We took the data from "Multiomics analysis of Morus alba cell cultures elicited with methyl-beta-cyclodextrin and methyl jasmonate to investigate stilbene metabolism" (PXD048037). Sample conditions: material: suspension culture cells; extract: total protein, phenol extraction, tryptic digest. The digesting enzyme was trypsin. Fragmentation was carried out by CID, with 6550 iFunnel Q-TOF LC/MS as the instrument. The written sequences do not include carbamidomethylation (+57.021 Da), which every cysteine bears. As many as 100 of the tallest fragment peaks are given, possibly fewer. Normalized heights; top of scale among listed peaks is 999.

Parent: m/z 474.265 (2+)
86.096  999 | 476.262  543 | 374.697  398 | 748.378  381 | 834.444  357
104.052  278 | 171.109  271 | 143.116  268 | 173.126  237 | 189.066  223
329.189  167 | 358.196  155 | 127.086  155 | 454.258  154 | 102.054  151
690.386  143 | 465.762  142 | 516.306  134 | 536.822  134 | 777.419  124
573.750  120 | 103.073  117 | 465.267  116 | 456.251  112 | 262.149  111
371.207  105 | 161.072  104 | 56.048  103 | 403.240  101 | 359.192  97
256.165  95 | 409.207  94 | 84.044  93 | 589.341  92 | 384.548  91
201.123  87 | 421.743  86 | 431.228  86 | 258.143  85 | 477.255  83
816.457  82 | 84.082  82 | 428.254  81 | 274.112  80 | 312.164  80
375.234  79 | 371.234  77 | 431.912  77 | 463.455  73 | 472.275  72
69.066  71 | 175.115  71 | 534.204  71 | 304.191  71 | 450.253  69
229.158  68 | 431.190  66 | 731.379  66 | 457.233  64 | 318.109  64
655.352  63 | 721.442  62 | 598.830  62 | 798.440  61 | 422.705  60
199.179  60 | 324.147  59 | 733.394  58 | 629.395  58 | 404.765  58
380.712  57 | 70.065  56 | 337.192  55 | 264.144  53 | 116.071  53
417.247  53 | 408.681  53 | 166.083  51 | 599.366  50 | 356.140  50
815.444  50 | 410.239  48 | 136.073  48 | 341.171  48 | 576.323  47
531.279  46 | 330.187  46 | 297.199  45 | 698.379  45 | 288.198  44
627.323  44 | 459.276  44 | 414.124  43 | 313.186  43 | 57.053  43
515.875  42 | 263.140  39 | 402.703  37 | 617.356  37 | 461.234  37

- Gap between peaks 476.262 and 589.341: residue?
  The step is 113.079; leucine or isoleucine (L/I) has residue mass 113.084 and matches it.

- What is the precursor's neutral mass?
  946.515 Da; that is (m/z − 1.00728) times 2.

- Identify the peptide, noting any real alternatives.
  IGSTIFGPR (0.90)

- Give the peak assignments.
  70.07 -> imm(P); 86.10 -> imm(L/I); 143.12 -> a2; 171.11 -> b2; 175.12 -> y1; 258.14 -> b3; 312.16 -> y3-NH3; 329.19 -> y3; 337.19 -> y6-NH3^2; 359.19 -> b4; 409.21 -> y8-NH3^2; 454.26 -> b5-H2O; 465.27 -> p-H2O^2; 465.76 -> p-NH3^2; 472.28 -> b5; 476.26 -> y4; 589.34 -> y5; 690.39 -> y6; 777.42 -> y7; 834.44 -> y8

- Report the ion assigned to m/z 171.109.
  m/z 171.109 is identified as b2, representing the first 2 residues (IG), charge 1+.

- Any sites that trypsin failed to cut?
  None present.